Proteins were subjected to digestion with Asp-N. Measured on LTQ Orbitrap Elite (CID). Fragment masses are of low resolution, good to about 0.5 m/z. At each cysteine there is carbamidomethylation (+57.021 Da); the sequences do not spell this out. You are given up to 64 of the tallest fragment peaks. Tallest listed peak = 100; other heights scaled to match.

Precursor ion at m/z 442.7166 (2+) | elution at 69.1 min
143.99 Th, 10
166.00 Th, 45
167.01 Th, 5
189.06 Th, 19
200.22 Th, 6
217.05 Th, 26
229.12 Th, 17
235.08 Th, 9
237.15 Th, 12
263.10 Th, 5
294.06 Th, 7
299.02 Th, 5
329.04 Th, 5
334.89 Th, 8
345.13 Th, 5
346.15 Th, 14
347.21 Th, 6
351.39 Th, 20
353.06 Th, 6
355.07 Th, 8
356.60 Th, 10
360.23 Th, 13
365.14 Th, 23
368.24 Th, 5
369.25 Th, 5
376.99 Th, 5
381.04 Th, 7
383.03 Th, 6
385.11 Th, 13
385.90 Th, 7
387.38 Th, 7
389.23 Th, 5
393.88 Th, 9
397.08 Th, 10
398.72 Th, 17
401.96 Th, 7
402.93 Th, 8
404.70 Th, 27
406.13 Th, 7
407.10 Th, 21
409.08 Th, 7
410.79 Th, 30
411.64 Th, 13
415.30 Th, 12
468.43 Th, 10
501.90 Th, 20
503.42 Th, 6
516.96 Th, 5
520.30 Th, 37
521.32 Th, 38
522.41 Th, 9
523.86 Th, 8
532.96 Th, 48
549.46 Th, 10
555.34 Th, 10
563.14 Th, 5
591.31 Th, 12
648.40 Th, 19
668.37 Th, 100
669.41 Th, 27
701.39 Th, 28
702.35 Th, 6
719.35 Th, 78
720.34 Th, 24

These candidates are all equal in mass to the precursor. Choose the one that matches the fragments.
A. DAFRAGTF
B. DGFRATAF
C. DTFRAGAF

It's C: DTFRAGAF.

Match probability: 99%
Peak assignments:
- y6, 668.37
- b7, 719.35
- y1, 166.00
- y5, 521.32
- b4, 520.30
- b7-18, 701.39
- y6 M+1, 669.41
- b2, 217.05
- b7 M+1, 720.34
- y4, 365.14
- b6, 648.40
- a2, 189.06
- b3-18, 346.15
- b5, 591.31
- y2, 237.15
- y5 M+1, 522.41
- y3, 294.06